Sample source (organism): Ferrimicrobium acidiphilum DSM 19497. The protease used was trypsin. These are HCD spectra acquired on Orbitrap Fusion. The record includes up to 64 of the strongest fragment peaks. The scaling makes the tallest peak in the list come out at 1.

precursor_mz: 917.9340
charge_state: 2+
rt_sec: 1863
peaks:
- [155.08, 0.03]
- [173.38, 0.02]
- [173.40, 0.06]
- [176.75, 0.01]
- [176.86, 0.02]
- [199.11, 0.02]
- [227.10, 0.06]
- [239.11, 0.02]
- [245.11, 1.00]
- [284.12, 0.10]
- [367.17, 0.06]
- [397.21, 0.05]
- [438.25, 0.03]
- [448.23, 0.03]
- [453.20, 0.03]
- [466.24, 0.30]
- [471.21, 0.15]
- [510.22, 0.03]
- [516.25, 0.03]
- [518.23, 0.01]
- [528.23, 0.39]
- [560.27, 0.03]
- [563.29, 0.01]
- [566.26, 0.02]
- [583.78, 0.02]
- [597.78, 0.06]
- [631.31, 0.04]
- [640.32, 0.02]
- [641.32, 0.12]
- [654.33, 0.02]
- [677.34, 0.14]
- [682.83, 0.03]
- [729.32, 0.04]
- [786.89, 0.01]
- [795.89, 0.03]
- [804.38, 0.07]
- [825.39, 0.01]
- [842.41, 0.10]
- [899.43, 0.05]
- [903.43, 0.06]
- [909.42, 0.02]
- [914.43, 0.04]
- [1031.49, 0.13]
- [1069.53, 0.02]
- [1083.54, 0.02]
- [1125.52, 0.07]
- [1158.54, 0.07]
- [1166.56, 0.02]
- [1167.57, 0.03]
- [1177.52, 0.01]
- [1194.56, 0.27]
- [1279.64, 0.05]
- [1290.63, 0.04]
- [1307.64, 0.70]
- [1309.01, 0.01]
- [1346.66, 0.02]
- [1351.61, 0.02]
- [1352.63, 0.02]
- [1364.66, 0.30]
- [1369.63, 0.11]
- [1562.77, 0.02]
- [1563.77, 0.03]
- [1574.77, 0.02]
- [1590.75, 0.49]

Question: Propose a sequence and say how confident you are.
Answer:
1) THGAVPNPEQYIGPEPE - 99%

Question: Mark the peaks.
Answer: int(GP) 155.08, y2-18 227.10, b2 239.11, y2 245.11, int(GPE) 284.12, b4 367.17, int(IGPE) 397.21, a5 438.25, b5-18 448.23, y4-18 453.20, b5 466.24, y4 471.21, y5-18 510.22, b10^2 516.25, int(PEQY) 518.23, y5 528.23, b6 563.29, int(PNPEQ) 566.26, b11^2 597.78, int(PEQYI) 631.31, y6 641.32, b7 677.34, b13^2 682.83, int(PNPEQY) 729.32, b15^2 795.89, y7 804.38, b9 903.43, prec-17^2 909.42, y8-18 914.43, b10 1031.49, y10 1158.54, a11 1166.56, b11-17 1177.52, b11 1194.56, a12 1279.64, b12 1307.64, b13-18 1346.66, y12-18 1351.61, b13 1364.66, y12 1369.63, a15 1562.77, a15 M+1 1563.77, b15 1590.75

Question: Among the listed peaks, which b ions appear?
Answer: b2, b4, b5, b6, b7, b9, b10, b11, b12, b13 and b15.

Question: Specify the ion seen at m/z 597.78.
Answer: The peak at m/z 597.78 is the ion b11^2, which here means the first 11 residues (THGAVPNPEQY), charge 2+.

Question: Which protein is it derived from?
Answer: Catalase-peroxidase (katG, A0A0D8FQQ1), residues 265 to 281.